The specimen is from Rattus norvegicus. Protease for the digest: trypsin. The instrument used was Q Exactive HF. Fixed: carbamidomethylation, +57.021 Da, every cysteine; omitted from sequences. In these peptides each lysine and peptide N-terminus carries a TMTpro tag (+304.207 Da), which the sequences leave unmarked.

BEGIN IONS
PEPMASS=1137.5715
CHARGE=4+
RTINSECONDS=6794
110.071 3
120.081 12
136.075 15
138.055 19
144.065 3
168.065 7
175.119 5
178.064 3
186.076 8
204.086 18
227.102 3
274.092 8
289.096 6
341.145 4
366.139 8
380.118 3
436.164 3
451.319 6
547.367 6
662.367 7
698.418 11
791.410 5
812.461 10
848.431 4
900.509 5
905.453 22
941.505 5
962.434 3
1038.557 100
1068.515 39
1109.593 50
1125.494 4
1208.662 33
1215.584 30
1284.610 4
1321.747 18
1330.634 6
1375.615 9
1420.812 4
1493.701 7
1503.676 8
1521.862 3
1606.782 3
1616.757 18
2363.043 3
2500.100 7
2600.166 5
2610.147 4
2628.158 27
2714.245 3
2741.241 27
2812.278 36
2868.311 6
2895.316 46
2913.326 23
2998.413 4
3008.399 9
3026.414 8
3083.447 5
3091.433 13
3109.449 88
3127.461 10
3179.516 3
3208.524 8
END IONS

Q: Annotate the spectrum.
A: y1 +R (175.12), y6 (698.42), y7 +N (812.46), y8 +E (941.51), y9 +P (1038.56), y10 +A (1109.59), y11 +V (1208.66), y12 +L (1321.75), y13 +V (1420.81), y14 +T (1521.86), b3 +LED (662.37), b4 +E (791.41), b5 +G (848.43), b6 +G (905.45), b7 +Y (1068.52), b8 +F (1215.58), b9 +C (1375.62), b10 +Q (1503.68), b11 +L (1616.76), b17 (2363.04), b18 +H (2500.10), b19 +Q (2628.16), b20 +I (2741.24), b21 +A (2812.28), b22 +T (2913.33), b23 +L (3026.41), b24 +T (3127.46), b19-H2O (2610.15), b22-H2O (2895.32), b23-H2O (3008.40), b24-H2O (3109.45), b25-H2O (3208.52), a19 (2600.17), a23 (2998.41), internal PE (227.10), internal CQ (289.10), internal PEN (341.15), internal FCQ (436.16), imm. H (110.07), imm. F (120.08), imm. Y (136.08)

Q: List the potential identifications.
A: LEDEGGYFCQLYTEDTHHQIATLTVLVAPENPVVEVR
Probability correct: 0.99

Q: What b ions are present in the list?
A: b3, b4, b5, b6, b7, b8, b9, b10, b11, b17, b18, b19, b20, b21, b22, b23 and b24.